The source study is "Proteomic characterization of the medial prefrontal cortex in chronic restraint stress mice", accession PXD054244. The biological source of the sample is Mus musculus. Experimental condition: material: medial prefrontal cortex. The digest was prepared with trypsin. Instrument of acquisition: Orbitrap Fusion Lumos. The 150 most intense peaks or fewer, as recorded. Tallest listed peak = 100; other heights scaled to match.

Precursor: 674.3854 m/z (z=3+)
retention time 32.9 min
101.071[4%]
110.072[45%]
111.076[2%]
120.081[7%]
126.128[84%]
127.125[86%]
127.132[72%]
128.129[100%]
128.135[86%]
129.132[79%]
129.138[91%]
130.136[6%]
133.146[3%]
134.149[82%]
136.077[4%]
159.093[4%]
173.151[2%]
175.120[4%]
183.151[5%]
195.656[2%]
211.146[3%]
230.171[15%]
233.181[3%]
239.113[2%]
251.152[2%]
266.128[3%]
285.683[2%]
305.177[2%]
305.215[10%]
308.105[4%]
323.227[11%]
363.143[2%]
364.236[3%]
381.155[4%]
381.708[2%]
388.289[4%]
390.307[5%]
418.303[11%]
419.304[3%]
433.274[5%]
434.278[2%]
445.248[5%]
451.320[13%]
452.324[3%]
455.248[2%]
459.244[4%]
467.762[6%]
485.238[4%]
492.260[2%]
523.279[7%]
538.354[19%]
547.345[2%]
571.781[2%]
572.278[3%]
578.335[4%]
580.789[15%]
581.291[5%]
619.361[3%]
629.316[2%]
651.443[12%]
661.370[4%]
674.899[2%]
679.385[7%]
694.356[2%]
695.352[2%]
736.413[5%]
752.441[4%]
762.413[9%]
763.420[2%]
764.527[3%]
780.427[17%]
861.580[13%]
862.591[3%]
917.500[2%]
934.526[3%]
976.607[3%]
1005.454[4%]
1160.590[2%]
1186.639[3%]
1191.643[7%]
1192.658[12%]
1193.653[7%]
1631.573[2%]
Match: (+304.21)-IC(+57.02)TTHQDPLLSK(+304.21) (prob. 0.99)
Modified residues: a TMTpro tag on the N-terminus, carbamidomethylation on C2 and a TMTpro tag on K12; Chemical formula: C76[13C]14H151N19[15N]4O26S; Mass error: +3.5 ppm; Explained intensity: 86%; Bond coverage: 11 of 11; Neutral mass: 2020.134 Da
Fragment annotation: {"101.071": "Q immonium", "110.072": "H immonium", "111.076": "H immonium 13C", "126.128": "tag reporter", "127.125": "tag reporter", "127.132": "tag reporter", "128.129": "tag reporter", "128.135": "tag reporter", "129.132": "tag reporter", "129.138": "tag reporter", "130.136": "tag reporter", "133.146": "tag reporter", "134.149": "tag reporter", "183.151": "PL-CO internal", "211.146": "PL internal", "266.128": "HQ internal", "305.215": "tag ion", "381.155": "HQD internal", "390.307": "a1", "418.303": "b1", "419.304": "b1 13C", "451.320": "y1", "452.324": "y1 13C", "459.244": "b5²⁺", "523.279": "b6²⁺", "538.354": "y2", "571.781": "b7-H2O²⁺", "572.278": "b7-NH3²⁺", "578.335": "b2", "580.789": "b7²⁺", "581.291": "b7²⁺ 13C", "629.316": "b8²⁺", "651.443": "y3", "661.370": "b3-H2O", "679.385": "b3", "752.441": "a4", "762.413": "b4-H2O", "763.420": "b4-H2O 13C", "764.527": "y4", "780.427": "b4", "861.580": "y5", "862.591": "y5 13C", "917.500": "b5", "976.607": "y6", "1160.590": "b7"}